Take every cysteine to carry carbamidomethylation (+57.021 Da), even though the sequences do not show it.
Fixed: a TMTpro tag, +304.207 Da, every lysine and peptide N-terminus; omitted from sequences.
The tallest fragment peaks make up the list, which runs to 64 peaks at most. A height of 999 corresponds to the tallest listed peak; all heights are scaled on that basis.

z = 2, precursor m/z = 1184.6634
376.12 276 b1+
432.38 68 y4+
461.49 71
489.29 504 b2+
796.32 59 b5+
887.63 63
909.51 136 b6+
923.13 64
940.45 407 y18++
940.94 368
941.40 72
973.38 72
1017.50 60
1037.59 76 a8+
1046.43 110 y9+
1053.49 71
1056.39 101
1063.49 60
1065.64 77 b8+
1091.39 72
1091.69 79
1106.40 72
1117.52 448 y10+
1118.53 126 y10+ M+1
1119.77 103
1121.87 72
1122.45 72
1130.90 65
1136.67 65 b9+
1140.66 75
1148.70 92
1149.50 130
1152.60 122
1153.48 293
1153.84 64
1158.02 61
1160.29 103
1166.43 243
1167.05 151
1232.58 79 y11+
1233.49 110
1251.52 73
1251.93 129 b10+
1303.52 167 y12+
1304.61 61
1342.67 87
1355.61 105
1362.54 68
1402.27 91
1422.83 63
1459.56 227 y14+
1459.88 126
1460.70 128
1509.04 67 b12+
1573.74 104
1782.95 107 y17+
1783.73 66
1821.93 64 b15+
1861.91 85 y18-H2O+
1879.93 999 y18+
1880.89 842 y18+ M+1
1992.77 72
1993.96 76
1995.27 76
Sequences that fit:
  ALPPLLGVADAWSLLDDAAR | 0.99
Modified residues: only the fixed ones | Formula: C102[13C]7H175N25[15N]2O31 | Calculated monoisotopic mass: 2367.3123 Da | Precursor mass error: -0.0 ppm | Matched intensity: 55% | Source protein: Uncharacterized protein (KY5_0196, A0A291Q141) | Position in protein: 826-845 | Taxon: Streptomyces formicae

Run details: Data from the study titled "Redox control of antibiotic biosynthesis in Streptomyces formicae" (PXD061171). This one is from Streptomyces formicae. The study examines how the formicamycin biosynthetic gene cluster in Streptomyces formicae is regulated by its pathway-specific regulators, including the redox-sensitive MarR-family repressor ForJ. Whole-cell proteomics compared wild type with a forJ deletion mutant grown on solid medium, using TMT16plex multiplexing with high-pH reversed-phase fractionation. Conditions of this sample: material: whole-cell biomass; medium: SFM agar; time: 5 days growth. Peptides were produced with trypsin as the protease. Note that the data were acquired on Orbitrap Eclipse with CID fragmentation. Low-resolution MS/MS; allow 0.5 m/z on fragment masses.